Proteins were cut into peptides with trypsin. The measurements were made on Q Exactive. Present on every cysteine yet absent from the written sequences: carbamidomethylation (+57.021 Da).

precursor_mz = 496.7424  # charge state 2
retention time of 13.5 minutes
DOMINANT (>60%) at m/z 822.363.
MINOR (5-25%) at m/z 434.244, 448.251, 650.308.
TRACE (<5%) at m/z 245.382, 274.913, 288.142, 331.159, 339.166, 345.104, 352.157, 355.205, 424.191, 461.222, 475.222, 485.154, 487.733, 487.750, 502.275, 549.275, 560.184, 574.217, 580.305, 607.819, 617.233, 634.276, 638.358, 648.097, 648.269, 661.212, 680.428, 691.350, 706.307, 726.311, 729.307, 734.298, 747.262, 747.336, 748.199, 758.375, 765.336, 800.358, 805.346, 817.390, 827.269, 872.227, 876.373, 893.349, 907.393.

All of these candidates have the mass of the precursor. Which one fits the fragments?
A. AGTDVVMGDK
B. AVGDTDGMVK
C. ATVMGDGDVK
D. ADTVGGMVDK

B, peptide AVGDTDGMVK.

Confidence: 99%
Matched peaks:
434.244 → y4
461.222 → y9++
487.733 → precursor-H2O++
549.275 → y5
650.308 → y6
747.336 → y7-H2O
765.336 → y7
805.346 → y8-NH3
822.363 → y8